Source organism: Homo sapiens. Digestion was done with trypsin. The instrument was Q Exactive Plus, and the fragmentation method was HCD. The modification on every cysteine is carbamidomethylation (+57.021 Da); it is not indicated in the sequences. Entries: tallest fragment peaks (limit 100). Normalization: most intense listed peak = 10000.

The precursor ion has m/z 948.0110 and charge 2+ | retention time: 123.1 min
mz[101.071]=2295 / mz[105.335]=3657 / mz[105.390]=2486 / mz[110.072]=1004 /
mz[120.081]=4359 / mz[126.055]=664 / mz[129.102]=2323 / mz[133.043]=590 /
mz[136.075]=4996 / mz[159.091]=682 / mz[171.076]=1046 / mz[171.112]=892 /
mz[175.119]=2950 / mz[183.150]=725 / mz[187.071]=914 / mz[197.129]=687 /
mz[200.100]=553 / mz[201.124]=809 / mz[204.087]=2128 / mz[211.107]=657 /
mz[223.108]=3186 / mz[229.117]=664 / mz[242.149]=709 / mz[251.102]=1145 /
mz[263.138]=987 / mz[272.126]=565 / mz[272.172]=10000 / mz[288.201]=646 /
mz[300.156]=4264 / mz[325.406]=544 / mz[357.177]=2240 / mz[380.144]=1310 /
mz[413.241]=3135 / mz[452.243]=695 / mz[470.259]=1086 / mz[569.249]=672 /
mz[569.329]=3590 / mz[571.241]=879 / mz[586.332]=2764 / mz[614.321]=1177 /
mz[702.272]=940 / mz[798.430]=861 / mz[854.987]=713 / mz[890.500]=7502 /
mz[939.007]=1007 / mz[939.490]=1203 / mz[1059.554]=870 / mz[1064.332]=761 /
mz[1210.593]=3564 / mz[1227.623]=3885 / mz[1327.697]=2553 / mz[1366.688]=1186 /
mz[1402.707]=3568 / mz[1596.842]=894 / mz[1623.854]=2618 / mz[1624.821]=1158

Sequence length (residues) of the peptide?
Peptide length = 18 residues.

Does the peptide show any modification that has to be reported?
Negative.

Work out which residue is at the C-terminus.
Arginine, i.e. R.

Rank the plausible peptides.
DALLVGVPAGSNPFREPR
Assignment confidence: 0.99

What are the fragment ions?
| m/z | ion |
|---|---|
| 120.081 | immonium F |
| 175.119 | y1 |
| 187.071 | b2 |
| 197.129 | int. VP |
| 272.172 | y2 |
| 300.156 | b3 |
| 413.241 | b4 |
| 569.329 | b6 |
| 614.321 | y11(2+) |
| 798.430 | y15(2+) |
| 854.987 | y16(2+) |
| 890.500 | y17(2+) |
| 939.007 | prec-H2O(2+) |
| 939.490 | prec-NH3(2+) |
| 1210.593 | y11-NH3 |
| 1227.623 | y11 |
| 1366.688 | y13-NH3 |
| 1623.854 | b16 |